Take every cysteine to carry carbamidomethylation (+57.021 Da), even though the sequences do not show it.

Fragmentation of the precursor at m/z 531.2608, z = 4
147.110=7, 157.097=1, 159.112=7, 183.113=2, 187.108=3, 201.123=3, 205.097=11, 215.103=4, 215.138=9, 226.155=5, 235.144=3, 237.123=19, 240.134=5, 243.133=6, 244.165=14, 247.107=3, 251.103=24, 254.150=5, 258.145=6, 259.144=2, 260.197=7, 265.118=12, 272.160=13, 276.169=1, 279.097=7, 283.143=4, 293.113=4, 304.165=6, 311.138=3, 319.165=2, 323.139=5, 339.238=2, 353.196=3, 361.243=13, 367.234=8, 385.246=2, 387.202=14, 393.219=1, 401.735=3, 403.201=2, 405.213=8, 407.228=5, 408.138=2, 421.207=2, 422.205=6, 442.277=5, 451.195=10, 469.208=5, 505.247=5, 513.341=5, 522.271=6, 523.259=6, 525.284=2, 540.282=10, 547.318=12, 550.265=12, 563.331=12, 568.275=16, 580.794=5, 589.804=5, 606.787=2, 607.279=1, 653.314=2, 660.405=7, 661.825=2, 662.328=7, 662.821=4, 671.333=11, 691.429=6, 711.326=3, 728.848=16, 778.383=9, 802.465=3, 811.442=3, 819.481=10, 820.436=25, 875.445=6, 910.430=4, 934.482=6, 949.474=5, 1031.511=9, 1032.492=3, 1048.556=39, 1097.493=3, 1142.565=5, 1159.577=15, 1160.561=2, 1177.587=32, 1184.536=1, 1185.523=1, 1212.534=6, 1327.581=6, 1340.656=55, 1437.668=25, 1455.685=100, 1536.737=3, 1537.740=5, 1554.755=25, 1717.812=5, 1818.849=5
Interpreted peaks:
y11+	1455.685
y10+	1340.656
y8+	1048.556
y9+	1177.587
y12+	1554.755
y11-H2O+	1437.668
DY-CO internal	251.103
TY-CO internal	237.123
b5+	568.275
y9-H2O+	1159.577
y2+	244.165
b4-H2O+	387.202
TY internal	265.118
b5-H2O+	550.265
y4+	563.331
b2+	205.097
a5+	540.282
y6+	819.481
b4+	405.213
y1+	147.110
DY internal	279.097
y5+	691.429
b3+	304.165
GVT internal	258.145
GVT-H2O internal	240.134
y3+	407.228
y12-NH3+	1537.740
y13+	1717.812
y2-H2O+	226.155
y9-NH3++	580.794
y14+	1818.849
VD internal	215.103
YE internal	293.113
y6-NH3++	401.735
y6-NH3+	802.465
TY-H2O internal	247.107
y12-H2O+	1536.737
VD-CO internal	187.108
VT internal	201.123
GVTY internal	421.207
y10-H2O++	661.825
DYE internal	408.138
y9-NH3+	1160.561
VT-H2O internal	183.113
a3+	276.169
GV internal	157.097
First choice: FGVTYVDYENDQKRYPK [0.99]
PTMs: none; Theoretical neutral mass: 2121.0167 Da; Precursor mass error: -1.2 ppm; Cleavages seen: 14 of 16; Protein match: beta-glucosidase (SMACR_02293, A0A8S8ZHS7); Protein positions: 443-459; Species: Sordaria macrospora; Observed mass: 2121.014 Da; Residues the ladder does not order: F1-G2, N10-D11

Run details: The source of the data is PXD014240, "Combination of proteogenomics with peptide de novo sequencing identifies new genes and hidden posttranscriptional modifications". The sample was sourced from Sordaria macrospora. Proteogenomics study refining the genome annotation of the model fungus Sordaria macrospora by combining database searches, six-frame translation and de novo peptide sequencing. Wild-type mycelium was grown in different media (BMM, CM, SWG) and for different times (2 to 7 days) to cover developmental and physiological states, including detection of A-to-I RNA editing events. Conditions of this sample: strain: R19027 (wild type); genotype: wild type; genome: PRJNA391581; material: mycelium; time: 7 days; medium: BMM liquid medium; method: trypsin digestion, pH 8. The proteins were cleaved with trypsin.